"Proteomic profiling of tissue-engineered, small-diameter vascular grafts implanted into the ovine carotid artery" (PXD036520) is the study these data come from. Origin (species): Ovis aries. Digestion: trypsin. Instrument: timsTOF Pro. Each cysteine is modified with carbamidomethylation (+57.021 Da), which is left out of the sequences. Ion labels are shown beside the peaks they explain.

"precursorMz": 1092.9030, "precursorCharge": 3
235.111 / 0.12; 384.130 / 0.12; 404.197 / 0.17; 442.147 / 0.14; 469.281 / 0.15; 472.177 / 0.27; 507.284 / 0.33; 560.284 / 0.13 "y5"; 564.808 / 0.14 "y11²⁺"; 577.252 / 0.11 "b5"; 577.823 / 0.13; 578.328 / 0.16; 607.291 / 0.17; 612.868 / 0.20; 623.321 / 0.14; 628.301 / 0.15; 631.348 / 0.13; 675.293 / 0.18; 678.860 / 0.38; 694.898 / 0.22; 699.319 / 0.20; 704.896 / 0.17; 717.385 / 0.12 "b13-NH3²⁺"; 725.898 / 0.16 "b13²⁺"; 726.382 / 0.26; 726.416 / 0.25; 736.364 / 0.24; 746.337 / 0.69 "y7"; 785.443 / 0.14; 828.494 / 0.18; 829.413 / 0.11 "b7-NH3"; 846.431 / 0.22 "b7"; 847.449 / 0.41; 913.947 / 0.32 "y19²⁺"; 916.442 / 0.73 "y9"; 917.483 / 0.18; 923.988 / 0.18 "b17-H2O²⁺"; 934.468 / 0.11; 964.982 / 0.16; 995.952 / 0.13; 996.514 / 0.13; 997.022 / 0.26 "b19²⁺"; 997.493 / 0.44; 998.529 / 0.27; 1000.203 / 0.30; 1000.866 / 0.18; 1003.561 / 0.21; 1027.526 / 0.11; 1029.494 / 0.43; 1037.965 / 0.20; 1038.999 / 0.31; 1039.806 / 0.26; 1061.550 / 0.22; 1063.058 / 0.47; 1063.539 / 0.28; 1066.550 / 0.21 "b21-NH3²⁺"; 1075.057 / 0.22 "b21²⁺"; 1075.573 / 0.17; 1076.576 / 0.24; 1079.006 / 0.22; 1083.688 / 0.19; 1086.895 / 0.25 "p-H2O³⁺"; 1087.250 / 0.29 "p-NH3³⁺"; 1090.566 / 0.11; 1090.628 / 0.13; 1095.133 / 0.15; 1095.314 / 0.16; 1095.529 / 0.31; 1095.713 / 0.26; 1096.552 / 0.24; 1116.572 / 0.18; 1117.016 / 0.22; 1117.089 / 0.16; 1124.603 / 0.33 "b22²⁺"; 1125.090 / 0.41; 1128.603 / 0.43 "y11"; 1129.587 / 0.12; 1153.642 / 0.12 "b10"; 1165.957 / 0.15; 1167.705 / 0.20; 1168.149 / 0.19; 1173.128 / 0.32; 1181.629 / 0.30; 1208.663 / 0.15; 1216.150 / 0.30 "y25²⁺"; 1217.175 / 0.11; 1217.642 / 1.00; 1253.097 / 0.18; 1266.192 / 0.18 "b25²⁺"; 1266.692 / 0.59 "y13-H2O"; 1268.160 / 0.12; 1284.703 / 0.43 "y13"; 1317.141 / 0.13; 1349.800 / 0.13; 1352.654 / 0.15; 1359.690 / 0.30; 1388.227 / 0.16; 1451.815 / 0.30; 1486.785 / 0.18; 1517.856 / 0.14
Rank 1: QGLYDRLPPLPVTPGMEGAGVVIAVGEGVNDR (confidence 0.90)
Mods: none
Elemental formula: C144H234N40O45S
Error: -3.1 ppm
Matched intensity: 28%
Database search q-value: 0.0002
Stretches of unproven order: Q1-D5, R6-L7, P8-L10, P11-T13, P14-A19, G20-V21, A24-V25, G26-E27, G28-R32